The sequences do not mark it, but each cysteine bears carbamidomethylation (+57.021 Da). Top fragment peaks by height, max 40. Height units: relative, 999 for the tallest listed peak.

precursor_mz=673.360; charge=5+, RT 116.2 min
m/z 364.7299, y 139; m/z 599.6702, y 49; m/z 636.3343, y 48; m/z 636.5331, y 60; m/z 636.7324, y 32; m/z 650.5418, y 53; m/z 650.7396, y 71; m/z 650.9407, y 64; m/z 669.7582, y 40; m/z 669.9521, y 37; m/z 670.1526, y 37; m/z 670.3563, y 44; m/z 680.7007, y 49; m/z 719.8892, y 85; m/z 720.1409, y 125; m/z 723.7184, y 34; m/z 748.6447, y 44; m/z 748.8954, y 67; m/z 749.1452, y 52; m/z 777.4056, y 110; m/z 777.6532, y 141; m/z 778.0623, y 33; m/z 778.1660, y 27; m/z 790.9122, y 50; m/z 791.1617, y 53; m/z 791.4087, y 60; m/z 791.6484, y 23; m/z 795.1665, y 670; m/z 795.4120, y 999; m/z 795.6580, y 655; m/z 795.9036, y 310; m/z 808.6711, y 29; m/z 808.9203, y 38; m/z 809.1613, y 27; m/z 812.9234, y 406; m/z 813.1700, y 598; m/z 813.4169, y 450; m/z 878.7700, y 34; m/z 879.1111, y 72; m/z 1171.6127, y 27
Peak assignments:
y6++	364.73
y16+++	599.67
y27^5	636.33
y27^5 isotope	636.53
y27^5 2nd isotope	636.73
y28^5	650.54
y28^5 isotope	650.74
y28^5 2nd isotope	650.94
parent-NH3^5	669.76
y12-H2O++	670.36
y18+++	680.70
y19+++	723.72
y13-NH3++	748.90
y20+++	778.06
b23+++	878.77
b23+++ isotope	879.11
First choice: LAADDFRLKYENEVALRQSVEADINGLRR with an M+1 precursor
ID confidence: 0.50
Close rivals: none
Measured neutral mass: 3361.764 Da (M+1 peak)

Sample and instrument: The sample is from Homo sapiens. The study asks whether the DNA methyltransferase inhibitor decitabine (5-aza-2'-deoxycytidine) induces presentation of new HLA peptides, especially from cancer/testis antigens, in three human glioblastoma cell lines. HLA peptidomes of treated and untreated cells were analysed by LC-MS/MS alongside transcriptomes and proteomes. Sample conditions: material: glioblastoma cell line cells. Dissociation method: HCD.